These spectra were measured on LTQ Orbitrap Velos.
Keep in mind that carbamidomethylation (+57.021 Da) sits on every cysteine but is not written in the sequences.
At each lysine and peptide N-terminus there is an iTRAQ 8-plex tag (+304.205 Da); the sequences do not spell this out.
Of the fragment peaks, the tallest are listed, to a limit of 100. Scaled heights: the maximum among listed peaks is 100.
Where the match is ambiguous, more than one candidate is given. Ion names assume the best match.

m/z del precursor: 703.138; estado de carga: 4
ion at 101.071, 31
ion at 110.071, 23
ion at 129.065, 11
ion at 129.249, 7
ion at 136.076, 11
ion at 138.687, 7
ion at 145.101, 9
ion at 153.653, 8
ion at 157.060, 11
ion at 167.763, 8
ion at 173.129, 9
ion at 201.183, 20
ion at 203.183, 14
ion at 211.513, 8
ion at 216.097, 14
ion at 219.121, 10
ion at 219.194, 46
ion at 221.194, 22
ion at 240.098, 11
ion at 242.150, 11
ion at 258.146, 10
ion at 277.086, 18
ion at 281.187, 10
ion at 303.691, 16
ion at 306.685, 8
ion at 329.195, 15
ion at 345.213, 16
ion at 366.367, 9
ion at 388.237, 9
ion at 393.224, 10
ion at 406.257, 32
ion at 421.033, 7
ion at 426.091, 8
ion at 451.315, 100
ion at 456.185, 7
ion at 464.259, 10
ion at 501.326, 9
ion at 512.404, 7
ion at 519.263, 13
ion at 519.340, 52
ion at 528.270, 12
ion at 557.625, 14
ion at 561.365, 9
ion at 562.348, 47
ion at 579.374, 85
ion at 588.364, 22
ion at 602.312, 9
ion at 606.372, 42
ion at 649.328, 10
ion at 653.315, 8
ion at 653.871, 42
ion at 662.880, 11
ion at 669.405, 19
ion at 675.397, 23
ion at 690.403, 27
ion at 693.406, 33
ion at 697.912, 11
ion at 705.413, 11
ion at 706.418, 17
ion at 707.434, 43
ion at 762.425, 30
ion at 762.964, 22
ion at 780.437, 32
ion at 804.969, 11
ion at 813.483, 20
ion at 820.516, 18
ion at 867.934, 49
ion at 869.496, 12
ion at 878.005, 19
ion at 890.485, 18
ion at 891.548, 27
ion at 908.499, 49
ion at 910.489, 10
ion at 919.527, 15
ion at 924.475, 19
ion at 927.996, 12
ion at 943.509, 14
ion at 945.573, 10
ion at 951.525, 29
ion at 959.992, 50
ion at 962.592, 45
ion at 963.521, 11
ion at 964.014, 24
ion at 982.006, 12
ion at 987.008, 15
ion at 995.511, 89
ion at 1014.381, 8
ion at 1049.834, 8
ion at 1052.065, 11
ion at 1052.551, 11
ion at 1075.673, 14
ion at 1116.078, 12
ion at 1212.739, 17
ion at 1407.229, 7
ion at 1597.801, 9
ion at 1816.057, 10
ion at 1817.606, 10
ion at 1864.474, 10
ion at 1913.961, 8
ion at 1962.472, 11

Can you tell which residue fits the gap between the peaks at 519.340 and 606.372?
They sit 87.032 apart, and that matches serine (S) (residue mass 87.032).

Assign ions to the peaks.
{"451.315": "y1 +K", "579.374": "y2 +Q", "707.434": "y3 +Q", "820.516": "y4 +L", "891.548": "y5 +A", "962.592": "y6 +A", "1075.673": "y7 +I", "1212.739": "y8 +H", "706.418": "y10(2+) +QA", "762.964": "y11(2+) +I", "813.483": "y12(2+) +T", "878.005": "y13(2+) +E", "951.525": "y14(2+) +M[Oxidation]", "406.257": "b1 +T", "519.340": "b2 +I", "606.372": "b3 +S", "693.406": "b4 +S", "780.437": "b5 +S", "908.499": "b6 +Q", "1597.801": "b12", "867.934": "b13(2+) +H", "924.475": "b14(2+) +I", "959.992": "b15(2+) +A", "995.511": "b16(2+) +A", "1116.078": "b18(2+) +LQ", "561.365": "y2-18", "562.348": "y2-17", "690.403": "y3-17", "945.573": "y6-17", "697.912": "y10-17(2+)", "804.969": "y12-17(2+)", "869.496": "y13-17(2+)", "919.527": "y14-64(2+)", "588.364": "b3-18", "675.397": "b4-18", "762.425": "b5-18", "890.485": "b6-18", "987.008": "b16-17(2+)", "216.097": "SQ internal", "242.150": "IQ internal", "277.086": "M[Oxidation]E internal", "393.224": "AHIA internal", "101.071": "imm. Q", "110.071": "imm. H"}

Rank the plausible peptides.
TISSSQM[Oxidation]ETIQAHIAALQQK
Est. probability: 0.99
Alternatives: none

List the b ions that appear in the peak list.
b1, b2, b3, b4, b5, b6, b12, b13, b14, b15, b16 and b18.

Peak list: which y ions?
y1, y2, y3, y4, y5, y6, y7, y8, y10, y11, y12, y13 and y14.

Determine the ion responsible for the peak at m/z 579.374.
The ion at m/z 579.374 is y2, corresponding to the last 2 residues (QK), charge 1+.